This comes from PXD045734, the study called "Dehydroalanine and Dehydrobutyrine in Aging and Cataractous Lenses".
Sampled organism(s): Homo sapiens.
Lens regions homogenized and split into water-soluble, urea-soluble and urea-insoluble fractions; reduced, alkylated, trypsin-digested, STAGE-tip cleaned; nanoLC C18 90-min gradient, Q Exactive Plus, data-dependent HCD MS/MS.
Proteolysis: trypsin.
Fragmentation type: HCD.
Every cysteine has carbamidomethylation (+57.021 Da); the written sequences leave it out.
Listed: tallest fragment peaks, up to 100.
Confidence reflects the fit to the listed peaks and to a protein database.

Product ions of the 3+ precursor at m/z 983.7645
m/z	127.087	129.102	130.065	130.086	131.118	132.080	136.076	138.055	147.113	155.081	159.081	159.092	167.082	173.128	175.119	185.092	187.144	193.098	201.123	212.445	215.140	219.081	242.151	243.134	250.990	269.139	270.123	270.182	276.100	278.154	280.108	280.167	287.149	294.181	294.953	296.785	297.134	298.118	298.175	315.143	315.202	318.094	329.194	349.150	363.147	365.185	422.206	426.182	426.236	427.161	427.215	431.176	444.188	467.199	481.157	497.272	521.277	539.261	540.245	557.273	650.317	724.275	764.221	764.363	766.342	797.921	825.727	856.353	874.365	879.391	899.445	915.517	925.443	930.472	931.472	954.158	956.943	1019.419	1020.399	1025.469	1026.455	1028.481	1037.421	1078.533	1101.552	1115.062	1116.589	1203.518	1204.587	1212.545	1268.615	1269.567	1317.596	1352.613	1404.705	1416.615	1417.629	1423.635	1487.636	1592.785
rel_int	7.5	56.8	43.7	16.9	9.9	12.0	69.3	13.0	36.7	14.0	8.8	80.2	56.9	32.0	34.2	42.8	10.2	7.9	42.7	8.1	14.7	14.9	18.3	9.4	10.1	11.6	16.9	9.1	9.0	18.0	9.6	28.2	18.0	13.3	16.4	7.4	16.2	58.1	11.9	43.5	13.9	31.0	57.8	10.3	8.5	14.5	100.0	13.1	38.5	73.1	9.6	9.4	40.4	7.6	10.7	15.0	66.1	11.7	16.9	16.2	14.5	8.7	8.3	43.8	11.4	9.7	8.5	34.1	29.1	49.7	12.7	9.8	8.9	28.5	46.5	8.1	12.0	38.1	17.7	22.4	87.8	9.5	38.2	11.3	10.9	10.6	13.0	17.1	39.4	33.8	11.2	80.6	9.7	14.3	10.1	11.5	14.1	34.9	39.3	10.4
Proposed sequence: QWEISDDYPSLQAM(ox)GWFN(deam)NEVGSMK
Posterior probability: 0.95
Modifications: oxidation on M14 and deamidation on N18
Calculated monoisotopic mass: 2948.2633 Da
Share of listed intensity explained: 71%
Bond coverage: 18 of 24
From protein: Beta-crystallin A3 (CRYBA1, P05813)
Species: Homo sapiens
Observed mass: 2948.272 Da
Labelled peaks:
  129.102 y1-H2O
  130.086 y1-NH3
  136.076 imm(Y)
  147.113 y1
  159.092 imm(W)
  167.082 int(PS-H2O)
  173.128 int(IS-CO)
  185.092 int(PS)
  201.123 int(IS)
  215.140 int(EI-CO)
  219.081 int(AM(ox))
  242.151 int(LQ)
  243.134 int(EI)
  276.100 int(AM(ox)G)
  278.154 y2
  280.167 int(PSL-H2O)
  287.149 a2
  297.134 b2-H2O
  298.118 b2-NH3
  298.175 int(PSL)
  315.143 b2
  318.094 int(SDD)
  365.185 y3
  422.206 y4
  426.182 b3-H2O
  426.236 int(PSLQ)
  427.161 b3-NH3
  431.176 int(ISDD)
  444.188 b3
  481.157 int(SDDY)
  497.272 int(PSLQA)
  521.277 y5
  539.261 b4-H2O
  540.245 b4-NH3
  557.273 b4
  650.317 y6
  764.363 y7
  856.353 b7-H2O
  874.365 b7
  879.391 y8
  956.943 y17++
  1019.419 b8-H2O
  1020.399 b8-NH3
  1026.455 y9
  1037.421 b8
  1203.518 b10-H2O
  1212.545 y10
  1269.567 y11
  1416.615 y12
  1417.629 y12 M+1
  1423.635 y13-CH4SO
  1487.636 y13